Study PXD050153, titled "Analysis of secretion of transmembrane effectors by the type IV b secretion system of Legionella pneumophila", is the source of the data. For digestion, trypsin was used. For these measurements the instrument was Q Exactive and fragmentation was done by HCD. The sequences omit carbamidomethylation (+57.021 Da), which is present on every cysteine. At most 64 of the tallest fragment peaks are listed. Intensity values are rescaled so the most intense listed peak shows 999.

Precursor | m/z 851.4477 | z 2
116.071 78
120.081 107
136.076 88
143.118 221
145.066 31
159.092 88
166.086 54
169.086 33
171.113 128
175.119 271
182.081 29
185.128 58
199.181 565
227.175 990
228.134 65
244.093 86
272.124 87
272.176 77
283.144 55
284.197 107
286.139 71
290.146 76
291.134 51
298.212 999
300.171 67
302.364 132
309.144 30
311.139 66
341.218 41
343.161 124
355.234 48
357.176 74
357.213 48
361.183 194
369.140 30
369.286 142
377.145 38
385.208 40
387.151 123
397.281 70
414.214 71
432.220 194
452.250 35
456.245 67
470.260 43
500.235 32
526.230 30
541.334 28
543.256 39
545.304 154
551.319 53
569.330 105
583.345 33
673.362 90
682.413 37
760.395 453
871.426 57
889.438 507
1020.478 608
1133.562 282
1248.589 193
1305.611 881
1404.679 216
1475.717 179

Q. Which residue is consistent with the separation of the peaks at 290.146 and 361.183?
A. Peak-to-peak difference 71.037; matches alanine (A), residue mass 71.037.

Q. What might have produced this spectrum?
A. LLAVGDLMESQLAADR - almost certain

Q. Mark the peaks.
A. 298.212 (b3), 227.175 (b2), 1305.611 (y12), 1020.478 (y9), 199.181 (a2), 889.438 (y8), 760.395 (y7), 1133.562 (y10), 175.119 (y1), 143.118 (int(AV-28)), 1404.679 (y13), 361.183 (y3), 432.220 (y4), 1248.589 (y11), 1475.717 (y14), 545.304 (y5), 369.286 (a4), 171.113 (int(AV)), 343.161 (int(AVGD)), 284.197 (int(LAV)), 569.330 (b6), 673.362 (y6), 272.124 (int(VGD)), 290.146 (y2), 286.139 (int(GDL)), 414.214 (y4-18), 397.281 (b4), 228.134 (int(AVG)), 185.128 (int(LA)), 871.426 (y8-18), 551.319 (b6-18), 341.218 (int(LAVG)), 385.208 (int(VGDL)), 682.413 (b7), 541.334 (a6)

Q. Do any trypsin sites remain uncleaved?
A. Missed sites: 0.

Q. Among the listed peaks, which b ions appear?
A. b2, b3, b4, b6 and b7.

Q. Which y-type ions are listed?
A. y1, y2, y3, y4, y5, y6, y7, y8, y9, y10, y11, y12, y13 and y14.